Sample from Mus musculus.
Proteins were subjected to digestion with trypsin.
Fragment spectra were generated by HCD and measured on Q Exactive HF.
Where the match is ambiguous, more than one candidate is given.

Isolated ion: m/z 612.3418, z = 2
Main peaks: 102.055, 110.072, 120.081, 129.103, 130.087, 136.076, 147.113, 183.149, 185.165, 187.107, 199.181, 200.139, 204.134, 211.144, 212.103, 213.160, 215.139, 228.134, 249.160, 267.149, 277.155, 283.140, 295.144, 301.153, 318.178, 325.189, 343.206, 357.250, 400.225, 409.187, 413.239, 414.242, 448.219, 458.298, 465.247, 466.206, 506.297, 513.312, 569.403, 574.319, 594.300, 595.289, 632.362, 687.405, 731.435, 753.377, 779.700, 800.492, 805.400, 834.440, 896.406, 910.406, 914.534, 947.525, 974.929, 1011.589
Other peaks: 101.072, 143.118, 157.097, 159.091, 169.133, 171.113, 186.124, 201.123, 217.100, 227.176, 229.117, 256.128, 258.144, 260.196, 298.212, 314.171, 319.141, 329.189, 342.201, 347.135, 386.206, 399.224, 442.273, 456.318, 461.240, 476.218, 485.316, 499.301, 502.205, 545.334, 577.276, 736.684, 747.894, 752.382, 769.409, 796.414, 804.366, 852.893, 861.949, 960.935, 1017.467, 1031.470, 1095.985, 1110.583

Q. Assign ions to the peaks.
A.
y1 +K: 147.113
y2 +I: 260.196
y4 +PT: 458.298
y5 +S: 545.334
y6 +S: 632.362
y7 +V: 731.435
y8 +C: 834.440
y9 +L: 947.525
y10 +Y: 1110.583
b2 +LY: 277.155
y1-H2O: 129.103
y1-NH3: 130.087
a2: 249.160
int SPTI: 399.224
imm(Y): 136.076

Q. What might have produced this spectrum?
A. LYLCVSSPTIK (98%)
Probably mixed in: IVPNILLEQGK (2+, m/z 612.37): y2 204.134, b2 213.160, y5 574.319, y6 687.405, y7 800.492, y8 914.534, y9 1011.589